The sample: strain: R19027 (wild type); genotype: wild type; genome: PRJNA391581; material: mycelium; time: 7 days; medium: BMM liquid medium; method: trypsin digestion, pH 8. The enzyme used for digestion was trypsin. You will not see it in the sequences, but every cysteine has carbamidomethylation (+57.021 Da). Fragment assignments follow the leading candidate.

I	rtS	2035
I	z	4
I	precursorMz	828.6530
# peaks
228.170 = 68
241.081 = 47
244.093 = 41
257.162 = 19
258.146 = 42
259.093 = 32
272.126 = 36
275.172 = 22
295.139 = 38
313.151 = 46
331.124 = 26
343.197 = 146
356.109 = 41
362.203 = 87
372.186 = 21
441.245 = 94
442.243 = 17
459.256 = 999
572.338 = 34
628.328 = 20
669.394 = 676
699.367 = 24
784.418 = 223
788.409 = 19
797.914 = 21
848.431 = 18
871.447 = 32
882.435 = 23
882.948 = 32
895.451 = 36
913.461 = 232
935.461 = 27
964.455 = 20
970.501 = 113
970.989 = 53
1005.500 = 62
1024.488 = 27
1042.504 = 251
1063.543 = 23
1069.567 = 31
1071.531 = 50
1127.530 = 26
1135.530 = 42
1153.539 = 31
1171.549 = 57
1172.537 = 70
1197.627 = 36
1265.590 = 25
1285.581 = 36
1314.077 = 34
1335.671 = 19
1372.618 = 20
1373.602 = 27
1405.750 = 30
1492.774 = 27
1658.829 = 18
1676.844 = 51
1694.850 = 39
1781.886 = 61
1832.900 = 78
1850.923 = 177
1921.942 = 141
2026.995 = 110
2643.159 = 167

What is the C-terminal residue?
K = lysine.

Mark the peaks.
228.170: b2 | 241.081: EE-H2O internal | 244.093: NE internal | 257.162: y2-H2O | 258.146: y2-NH3 | 259.093: EE internal | 275.172: y2 | 295.139: PSQ-H2O internal | 313.151: PSQ internal | 331.124: SNE internal | 343.197: b3 | 362.203: y3 | 441.245: y4-H2O | 459.256: y4 | 572.338: y5 | 628.328: b6 | 669.394: y6 | 699.367: b7 | 784.418: y7 | 788.409: b16-H2O++ | 871.447: b9 | 882.435: b18-H2O++ | 882.948: b18-NH3++ | 895.451: y8-H2O | 913.461: y8 | 970.501: b10 | 1005.500: b21-NH3++ | 1024.488: y9-H2O | 1042.504: y9 | 1135.530: b23++ | 1153.539: y10-H2O | 1171.549: y10 | 1197.627: b12 | 1285.581: y11 | 1372.618: y12 | 1405.750: b14 | 1492.774: b15 | 1676.844: b17-H2O | 1694.850: b17 | 1781.886: b18 | 1850.923: b19-H2O | 1921.942: b20-H2O | 2026.995: b21 | 2643.159: b26

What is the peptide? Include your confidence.
VKDPSTATAVVQHASTTSSASNEEEDPLPSQK
Chance of being right: 0.99
Could also be: nothing close

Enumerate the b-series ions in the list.
b2, b3, b6, b7, b9, b10, b12, b14, b15, b17, b18, b21, b23 and b26.

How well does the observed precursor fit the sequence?
theoretical_mz=828.6523; error=+0.8 ppm.

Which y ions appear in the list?
y2, y3, y4, y5, y6, y7, y8, y9, y10, y11 and y12.